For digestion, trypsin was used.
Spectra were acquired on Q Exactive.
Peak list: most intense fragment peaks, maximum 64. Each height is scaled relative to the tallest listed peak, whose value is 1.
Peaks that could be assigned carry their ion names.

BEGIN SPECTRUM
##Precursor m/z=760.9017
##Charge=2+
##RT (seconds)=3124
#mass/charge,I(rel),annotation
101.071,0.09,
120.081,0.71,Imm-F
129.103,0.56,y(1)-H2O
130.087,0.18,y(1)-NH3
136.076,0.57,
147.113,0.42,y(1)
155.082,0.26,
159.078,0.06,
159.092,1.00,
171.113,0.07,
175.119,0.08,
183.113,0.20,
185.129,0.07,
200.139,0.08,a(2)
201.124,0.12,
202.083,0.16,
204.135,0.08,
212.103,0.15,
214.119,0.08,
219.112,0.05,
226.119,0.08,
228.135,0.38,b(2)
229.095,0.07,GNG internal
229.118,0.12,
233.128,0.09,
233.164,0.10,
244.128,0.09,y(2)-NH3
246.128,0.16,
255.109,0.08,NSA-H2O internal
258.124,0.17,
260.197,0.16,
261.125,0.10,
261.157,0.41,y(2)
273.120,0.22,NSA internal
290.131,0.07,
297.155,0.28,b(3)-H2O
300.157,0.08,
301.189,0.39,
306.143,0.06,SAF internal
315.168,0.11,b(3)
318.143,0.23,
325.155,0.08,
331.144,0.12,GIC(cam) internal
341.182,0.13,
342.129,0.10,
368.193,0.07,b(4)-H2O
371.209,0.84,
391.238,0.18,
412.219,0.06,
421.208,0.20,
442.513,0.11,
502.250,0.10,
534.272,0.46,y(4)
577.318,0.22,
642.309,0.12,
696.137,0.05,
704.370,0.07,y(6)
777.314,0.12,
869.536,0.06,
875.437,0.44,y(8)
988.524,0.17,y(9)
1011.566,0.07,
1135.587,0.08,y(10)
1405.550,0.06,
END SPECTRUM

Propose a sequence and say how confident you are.
LNSAFIGNGIC(cam)INK
How sure: 0.99

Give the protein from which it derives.
M18 family aminopeptidase (HMPREF9195_00291, A0AA87NTB6, Treponema medium), residues 372 to 385.

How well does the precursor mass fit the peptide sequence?
Using the theoretical m/z of 760.8981, one obtains an error of +4.7 ppm.

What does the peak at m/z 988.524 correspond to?
The peak at m/z 988.524 is assigned to y(9), which represents the last 9 residues (IGNGICINK), charge 1+.

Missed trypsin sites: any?
No missed cleavages.